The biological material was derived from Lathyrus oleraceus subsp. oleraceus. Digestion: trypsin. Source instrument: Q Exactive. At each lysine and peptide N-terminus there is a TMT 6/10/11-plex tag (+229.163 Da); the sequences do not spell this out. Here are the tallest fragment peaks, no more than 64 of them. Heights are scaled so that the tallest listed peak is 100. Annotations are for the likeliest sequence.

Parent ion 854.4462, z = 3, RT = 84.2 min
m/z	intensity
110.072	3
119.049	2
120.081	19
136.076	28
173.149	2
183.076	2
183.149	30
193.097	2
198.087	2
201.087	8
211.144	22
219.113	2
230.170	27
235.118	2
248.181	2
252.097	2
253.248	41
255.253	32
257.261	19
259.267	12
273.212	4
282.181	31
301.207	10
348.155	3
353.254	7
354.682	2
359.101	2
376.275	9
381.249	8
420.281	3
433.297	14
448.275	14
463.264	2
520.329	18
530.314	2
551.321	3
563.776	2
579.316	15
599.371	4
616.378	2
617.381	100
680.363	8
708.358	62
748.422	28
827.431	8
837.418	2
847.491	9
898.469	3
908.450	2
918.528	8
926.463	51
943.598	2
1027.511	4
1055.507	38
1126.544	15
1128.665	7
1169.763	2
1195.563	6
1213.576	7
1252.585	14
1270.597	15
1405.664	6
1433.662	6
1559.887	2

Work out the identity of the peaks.
y1 at 376.275, y2 at 433.297, y3 at 520.329, y4 at 617.381, y5 at 748.422, y6 at 847.491, y7 at 918.528, y9 at 1128.665, b1 at 301.207, b2 at 448.275, b3 at 579.316, b4 at 708.358, b6 at 926.463, b7 at 1055.507, b8 at 1126.544, b9 at 1213.576, b10 at 1270.597, b11 at 1433.662, y4-H2O at 599.371, b5-H2O at 837.418, b6-H2O at 908.450, b9-H2O at 1195.563, b10-H2O at 1252.585, a1 at 273.212, a2 at 420.281, a3 at 551.321, a4 at 680.363, a6 at 898.469, a7 at 1027.511, a11 at 1405.664, AE-H2O internal at 183.076, PI-CO internal at 183.149, AE internal at 201.087, PI internal at 211.144, FA internal at 219.113, PIA internal at 282.181, EFA internal at 348.155, PIAV internal at 381.249, F immonium at 120.081, Y immonium at 136.076, whole tag at 230.170

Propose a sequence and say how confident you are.
AFMEFAEASGYPIAVMPSGK
How sure: high, 99%

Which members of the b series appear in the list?
b1, b2, b3, b4, b6, b7, b8, b9, b10 and b11.

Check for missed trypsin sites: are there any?
No missed cleavages.

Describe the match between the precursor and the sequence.
The expected m/z is 854.4443, making the error +2.2 ppm.

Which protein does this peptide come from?
Pyruvate decarboxylase 1 (PDC1, P51850, Pisum sativum), residues 258 to 277; it is shared, with other genes numbering 1.